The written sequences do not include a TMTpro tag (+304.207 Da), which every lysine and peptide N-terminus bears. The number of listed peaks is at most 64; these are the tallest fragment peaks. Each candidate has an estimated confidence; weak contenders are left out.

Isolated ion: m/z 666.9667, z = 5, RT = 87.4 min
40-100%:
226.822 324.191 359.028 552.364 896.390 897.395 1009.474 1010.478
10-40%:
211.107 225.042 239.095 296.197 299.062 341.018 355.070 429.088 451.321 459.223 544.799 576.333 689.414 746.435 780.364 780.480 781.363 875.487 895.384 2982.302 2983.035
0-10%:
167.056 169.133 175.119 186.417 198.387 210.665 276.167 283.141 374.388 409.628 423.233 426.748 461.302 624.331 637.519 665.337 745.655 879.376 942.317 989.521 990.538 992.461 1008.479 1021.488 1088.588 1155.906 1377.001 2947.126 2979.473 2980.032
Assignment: GVDLGENVVDPNAPAVEGAVPVFDITK - highly likely
Modified residues: only the fixed ones | Formula: C137[13C]14H242N32[15N]4O47 | Share of listed intensity explained: 16% | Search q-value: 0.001 | Protein: Cytochrome c domain-containing protein (Bd0284, Q6MR17) | Location: 36-62 | Observed mass: 3329.797 Da | Order not shown by the fragments: G1-V2, V9-F23, D24-I25
Assignments:
552.364 y2+
451.321 y1+
576.333 b3+
689.414 b4+
875.487 b6+
780.480 y4+
746.435 b5+
989.521 b7+
1088.588 b8+
461.302 b2+

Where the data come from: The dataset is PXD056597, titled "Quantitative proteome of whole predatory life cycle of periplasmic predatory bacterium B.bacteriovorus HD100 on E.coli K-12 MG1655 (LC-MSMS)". Sample organism: Bdellovibrio bacteriovorus HD100. Sample conditions: strain: HD100 and K-12 MG1655; material: cell pellet; genotype: wild type; medium: Ca/HEPES buffer. Peptides were produced with trypsin as the protease. The instrument was Orbitrap Fusion Lumos.